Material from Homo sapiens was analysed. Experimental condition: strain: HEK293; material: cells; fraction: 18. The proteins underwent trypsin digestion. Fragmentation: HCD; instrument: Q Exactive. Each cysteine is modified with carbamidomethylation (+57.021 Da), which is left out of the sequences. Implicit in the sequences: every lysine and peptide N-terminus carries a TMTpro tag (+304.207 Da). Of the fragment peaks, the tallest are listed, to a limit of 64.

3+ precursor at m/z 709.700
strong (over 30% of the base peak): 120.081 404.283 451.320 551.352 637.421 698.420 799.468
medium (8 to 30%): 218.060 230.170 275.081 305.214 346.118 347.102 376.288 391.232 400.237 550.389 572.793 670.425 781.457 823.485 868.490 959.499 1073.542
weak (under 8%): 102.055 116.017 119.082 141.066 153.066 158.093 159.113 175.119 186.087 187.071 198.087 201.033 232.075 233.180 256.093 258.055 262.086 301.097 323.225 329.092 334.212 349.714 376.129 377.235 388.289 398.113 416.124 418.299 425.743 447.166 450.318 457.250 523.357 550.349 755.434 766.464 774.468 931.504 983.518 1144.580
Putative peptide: VFFTCNACGESVK
Conf.: very high, 99%
Also possible: n/a
Molecular formula: C81[13C]14H149N19[15N]4O27S2; Calculated monoisotopic mass: 2126.0786 Da; Share of listed intensity explained: 79%
Fragment ions: y1 451.320 | b2 551.352 | b1 404.283 | b3 698.420 | F immonium 120.081 | y3 637.421 | b4 799.468 | y2 550.389 | y5 823.485 | b4-H2O 781.457 | whole tag 305.214 | a1 376.288 | int(CNA) 346.118 | int(CN) 275.081 | a3 670.425 | int(CG) 218.060 | b6 1073.542 | int(CGE) 347.102 | b5 959.499 | y6 983.518 | b7 1144.580 | y4 766.464 | a2 523.357 | int(CGE-H2O) 329.092 | int(TC) 262.086 | int(TCN) 376.129 | int(TCNA) 447.166 | a5 931.504 | int(GE) 187.071 | int(NA) 186.087 | int(NA-CO) 158.093 | E immonium 102.055 | int(AC) 232.075